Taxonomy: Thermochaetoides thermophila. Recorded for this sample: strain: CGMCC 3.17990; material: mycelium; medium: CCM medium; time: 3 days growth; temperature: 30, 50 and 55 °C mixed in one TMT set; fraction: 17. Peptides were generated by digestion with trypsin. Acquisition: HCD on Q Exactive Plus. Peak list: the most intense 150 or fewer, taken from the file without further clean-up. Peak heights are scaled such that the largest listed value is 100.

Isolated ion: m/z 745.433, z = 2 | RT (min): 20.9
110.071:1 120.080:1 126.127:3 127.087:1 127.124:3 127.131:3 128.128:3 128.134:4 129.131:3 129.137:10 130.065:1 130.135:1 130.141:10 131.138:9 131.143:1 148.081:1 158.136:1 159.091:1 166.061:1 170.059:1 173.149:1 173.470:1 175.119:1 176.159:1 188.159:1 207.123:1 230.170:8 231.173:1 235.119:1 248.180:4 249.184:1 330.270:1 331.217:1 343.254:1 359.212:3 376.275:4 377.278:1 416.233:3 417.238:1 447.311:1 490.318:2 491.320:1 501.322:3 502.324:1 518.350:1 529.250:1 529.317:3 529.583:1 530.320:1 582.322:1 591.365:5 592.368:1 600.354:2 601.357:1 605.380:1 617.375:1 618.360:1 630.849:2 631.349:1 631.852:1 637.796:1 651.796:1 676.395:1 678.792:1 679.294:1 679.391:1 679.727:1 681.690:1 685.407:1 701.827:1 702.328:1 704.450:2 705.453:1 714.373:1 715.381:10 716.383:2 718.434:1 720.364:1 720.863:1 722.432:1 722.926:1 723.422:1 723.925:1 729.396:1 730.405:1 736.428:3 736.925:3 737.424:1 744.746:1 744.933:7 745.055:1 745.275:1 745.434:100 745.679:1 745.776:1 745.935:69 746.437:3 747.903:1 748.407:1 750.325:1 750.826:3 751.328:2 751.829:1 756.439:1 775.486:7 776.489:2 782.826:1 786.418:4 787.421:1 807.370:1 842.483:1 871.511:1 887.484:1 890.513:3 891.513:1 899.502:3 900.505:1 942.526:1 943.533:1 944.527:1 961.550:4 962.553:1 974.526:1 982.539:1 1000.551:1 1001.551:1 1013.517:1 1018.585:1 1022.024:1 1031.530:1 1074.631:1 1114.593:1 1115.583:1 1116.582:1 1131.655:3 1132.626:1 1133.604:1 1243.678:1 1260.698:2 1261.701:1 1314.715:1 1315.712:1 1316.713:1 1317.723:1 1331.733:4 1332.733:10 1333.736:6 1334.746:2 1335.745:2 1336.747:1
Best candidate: (+229.16)-EGIADAITNK(+229.16) - 0.99
PTMs: a TMT 6/10/11-plex tag on the N-terminus and a TMT 6/10/11-plex tag on K10 | Calculated monoisotopic mass: 1488.8554 Da | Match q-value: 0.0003 | Species: Chaetomium thermophilum | Stretches of unproven order: none
Peak annotations:
376.275  y(1)
490.318  y(2)
591.365  y(3)
704.450  y(4)
775.486  y(5)
890.513  y(6)
961.550  y(7)
1074.631  y(8)
1131.655  y(9)
359.212  b(1)
416.233  b(2)
529.317  b(3)
600.354  b(4)
715.381  b(5)
786.418  b(6)
899.502  b(7)
1000.551  b(8)
1114.593  b(9)
943.533  y(7)-H2O
944.527  y(7)-NH3
982.539  b(8)-H2O
331.217  a(1)
501.322  a(3)
871.511  a(7)
736.428  precursor-H2O++
736.925  precursor-NH3++
745.434  precursor++
230.170  cleaved tag
126.127  reporter ion
127.124  reporter ion
127.131  reporter ion
128.128  reporter ion
128.134  reporter ion
129.131  reporter ion
129.137  reporter ion
130.135  reporter ion
130.141  reporter ion
131.138  reporter ion
131.143  reporter ion
231.173  cleaved tag M+1
377.278  y(1) M+1
417.238  b(2) M+1
491.320  y(2) M+1
502.324  a(3) M+1
530.320  b(3) M+1
592.368  y(3) M+1
601.357  b(4) M+1
705.453  y(4) M+1
716.383  b(5) M+1
737.424  precursor-NH3++ M+1
745.935  precursor++ M+1
746.437  precursor++ M+2
776.489  y(5) M+1
787.421  b(6) M+1
891.513  y(6) M+1
900.505  b(7) M+1
962.553  y(7) M+1
1001.551  b(8) M+1